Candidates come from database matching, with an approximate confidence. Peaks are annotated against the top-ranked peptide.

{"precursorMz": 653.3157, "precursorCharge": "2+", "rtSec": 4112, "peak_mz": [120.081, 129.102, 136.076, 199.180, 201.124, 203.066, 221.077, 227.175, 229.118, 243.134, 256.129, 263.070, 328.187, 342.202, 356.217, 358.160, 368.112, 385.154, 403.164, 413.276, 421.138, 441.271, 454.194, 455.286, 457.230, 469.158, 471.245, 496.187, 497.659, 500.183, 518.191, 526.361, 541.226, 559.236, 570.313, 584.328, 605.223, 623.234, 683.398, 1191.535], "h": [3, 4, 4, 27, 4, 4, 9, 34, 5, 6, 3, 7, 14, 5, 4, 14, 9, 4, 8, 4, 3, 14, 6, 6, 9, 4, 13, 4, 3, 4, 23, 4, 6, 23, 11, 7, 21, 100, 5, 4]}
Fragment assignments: 199.180: a2; 201.124: internal-DL-CO; 203.066: y2-H2O; 221.077: y2; 227.175: b2; 229.118: internal-DL; 243.134: internal-LE; 256.129: internal-PGT; 263.070: internal-M(+15.99)D; 328.187: internal-LVD; 358.160: internal-DLE; 368.112: y3; 403.164: internal-PGTM(+15.99); 413.276: a4; 421.138: internal-GTM(+15.99)D; 441.271: b4; 457.230: internal-VDLE; 469.158: y4; 518.191: internal-PGTM(+15.99)D; 559.236: y6-CH4SO; 605.223: y6-H2O; 623.234: y6; 683.398: b6
ID: ILVDLEPGTM(+15.99)DS, 98%
Calculated monoisotopic mass: 1304.6170 Da
Bonds covered: 6 of 11
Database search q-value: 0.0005
Neutral mass: 1304.617 Da
Stretches of unproven order: V3-D4, L5-E6, P7-G8, D11-S12

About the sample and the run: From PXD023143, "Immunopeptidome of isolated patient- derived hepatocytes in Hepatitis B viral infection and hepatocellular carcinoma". Species: Homo sapiens. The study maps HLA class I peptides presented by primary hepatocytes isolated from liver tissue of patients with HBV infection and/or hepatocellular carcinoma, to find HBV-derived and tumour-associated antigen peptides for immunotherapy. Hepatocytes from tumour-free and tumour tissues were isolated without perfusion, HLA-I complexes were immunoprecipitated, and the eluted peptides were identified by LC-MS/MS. The sample: extract: HLA-I bound peptides (immunoprecipitation). Protease digestion: not performed. Fragmentation was carried out by HCD, with Orbitrap Fusion Lumos as the instrument.